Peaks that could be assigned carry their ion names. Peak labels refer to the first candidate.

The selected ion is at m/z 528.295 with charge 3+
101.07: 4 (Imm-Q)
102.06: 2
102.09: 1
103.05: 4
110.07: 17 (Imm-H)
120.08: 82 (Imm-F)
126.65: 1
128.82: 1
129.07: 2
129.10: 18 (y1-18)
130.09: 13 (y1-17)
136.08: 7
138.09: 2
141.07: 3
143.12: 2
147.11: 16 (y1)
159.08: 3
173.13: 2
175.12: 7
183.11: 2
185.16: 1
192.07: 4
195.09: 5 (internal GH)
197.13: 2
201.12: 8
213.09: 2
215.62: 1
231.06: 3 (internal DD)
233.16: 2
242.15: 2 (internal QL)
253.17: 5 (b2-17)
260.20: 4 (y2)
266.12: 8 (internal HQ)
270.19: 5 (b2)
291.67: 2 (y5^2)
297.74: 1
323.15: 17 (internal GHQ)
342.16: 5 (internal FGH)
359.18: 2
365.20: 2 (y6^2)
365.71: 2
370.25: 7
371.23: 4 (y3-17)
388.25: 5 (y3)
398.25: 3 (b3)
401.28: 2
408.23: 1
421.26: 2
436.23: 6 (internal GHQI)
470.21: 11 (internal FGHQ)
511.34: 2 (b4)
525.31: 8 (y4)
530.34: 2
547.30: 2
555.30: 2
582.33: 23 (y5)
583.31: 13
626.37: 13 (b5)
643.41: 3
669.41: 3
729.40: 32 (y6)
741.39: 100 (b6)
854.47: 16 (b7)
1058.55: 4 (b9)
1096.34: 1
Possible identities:
  LRQLDDIFGHQIK (confidence 99%)
Formula: C71H115N21O20 | Share of listed intensity explained: 81% | Organism: Bacillus subtilis | Precursor neutral mass: 1581.863 Da

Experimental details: Taxonomy: Bacillus subtilis subsp. subtilis str. 168. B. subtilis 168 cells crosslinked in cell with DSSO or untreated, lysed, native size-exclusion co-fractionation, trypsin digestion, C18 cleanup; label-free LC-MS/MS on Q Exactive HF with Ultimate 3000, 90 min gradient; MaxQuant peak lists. The sample: strain: 168. Digested with trypsin.